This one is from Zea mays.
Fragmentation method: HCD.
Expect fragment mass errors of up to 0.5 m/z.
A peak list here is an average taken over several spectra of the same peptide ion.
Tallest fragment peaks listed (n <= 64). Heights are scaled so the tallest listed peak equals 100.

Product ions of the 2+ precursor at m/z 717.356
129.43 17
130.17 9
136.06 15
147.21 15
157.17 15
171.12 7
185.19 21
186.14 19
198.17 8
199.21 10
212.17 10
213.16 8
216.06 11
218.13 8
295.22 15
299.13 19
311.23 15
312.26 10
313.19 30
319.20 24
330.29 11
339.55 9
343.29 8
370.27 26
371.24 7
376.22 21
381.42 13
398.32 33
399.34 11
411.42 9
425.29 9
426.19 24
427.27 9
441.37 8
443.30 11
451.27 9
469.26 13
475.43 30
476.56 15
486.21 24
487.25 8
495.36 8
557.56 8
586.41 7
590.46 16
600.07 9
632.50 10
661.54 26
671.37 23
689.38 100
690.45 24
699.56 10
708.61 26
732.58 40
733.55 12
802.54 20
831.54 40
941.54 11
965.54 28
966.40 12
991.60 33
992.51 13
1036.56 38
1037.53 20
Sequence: QSNLC[Carbamidomethyl]VAADVGTAK, probability 99%
Mods: carbamidomethylation on C5 | Cleavages seen: 12 of 13 | Order not shown by the fragments: Q1-S2
Interpreted peaks: y9+ = 831.54, y8+ = 732.58, y10+ = 991.60, b3-NH3+ = 313.19, y5+ = 475.43, y7+ = 661.54, precursor-H2O++ = 708.61, y3+ = 319.20, b4-NH3+ = 426.19, y4+ = 376.22, y6+ = 590.46, y1+ = 147.21, y10+ isotope = 992.51, y8+ isotope = 733.55, b4+ = 443.30, b9-H2O+ = 941.54, b3+ = 330.29, b2+ = 216.06, b2-NH3+ = 199.21, b4-NH3+ isotope = 427.27, y1-NH3+ = 130.17, b4-H2O+ = 425.29, y2+ = 218.13, b2-H2O+ = 198.17, b5-NH3+ = 586.41